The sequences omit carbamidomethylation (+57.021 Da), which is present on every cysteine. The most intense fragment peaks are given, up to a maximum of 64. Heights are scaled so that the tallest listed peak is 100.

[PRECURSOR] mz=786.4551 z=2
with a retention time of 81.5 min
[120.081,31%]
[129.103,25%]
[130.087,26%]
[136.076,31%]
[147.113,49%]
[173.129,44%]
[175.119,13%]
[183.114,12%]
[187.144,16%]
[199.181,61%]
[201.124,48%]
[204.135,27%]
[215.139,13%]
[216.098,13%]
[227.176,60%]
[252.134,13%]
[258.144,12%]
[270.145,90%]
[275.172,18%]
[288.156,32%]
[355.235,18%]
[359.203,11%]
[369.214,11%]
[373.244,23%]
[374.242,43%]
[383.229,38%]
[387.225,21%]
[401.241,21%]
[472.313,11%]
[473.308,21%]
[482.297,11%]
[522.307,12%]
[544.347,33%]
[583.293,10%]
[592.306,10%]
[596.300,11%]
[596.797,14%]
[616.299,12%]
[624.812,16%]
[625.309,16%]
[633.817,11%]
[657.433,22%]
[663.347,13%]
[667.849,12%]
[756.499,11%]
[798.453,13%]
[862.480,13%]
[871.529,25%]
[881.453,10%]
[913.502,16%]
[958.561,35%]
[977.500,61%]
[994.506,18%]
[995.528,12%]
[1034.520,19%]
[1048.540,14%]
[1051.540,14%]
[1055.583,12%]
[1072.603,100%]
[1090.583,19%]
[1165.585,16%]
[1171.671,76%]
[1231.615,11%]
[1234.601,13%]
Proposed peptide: LSSIVNSDVIAVVQK
Assignment confidence: almost certain
Formula: C69H122N18O23 | Calculated monoisotopic mass: 1570.8930 Da | Observed mass: 1570.896 Da | Order taken from the database: L1-S2
Matched peaks:
147.113  y1 +K
275.172  y2 +Q
374.242  y3 +V
473.308  y4 +V
544.347  y5 +A
657.433  y6 +I
756.499  y7 +V
871.529  y8 +D
958.561  y9 +S
1072.603  y10 +N
1171.671  y11 +V
201.124  b2 +LS
288.156  b3 +S
401.241  b4 +I
129.103  y1-H2O
130.087  y1-NH3
258.144  y2-NH3
1055.583  y10-NH3
183.114  b2-H2O
270.145  b3-H2O
383.229  b4-H2O
482.297  b5-H2O
173.129  a2
373.244  a4
387.225  int(SSIV)

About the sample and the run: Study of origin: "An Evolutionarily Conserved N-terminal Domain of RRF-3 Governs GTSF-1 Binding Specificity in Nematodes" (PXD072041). Organisms in this study: Caenorhabditis briggsae and Pristionchus pacificus. Sample conditions: material: whole animals (gravid adults); genotype: wild type; treatment: IgG control (rabbit IgG); time: adult; extract: immunoprecipitation. Peptides were generated by digestion with trypsin. Fragment spectra were generated by HCD and measured on Q Exactive Plus.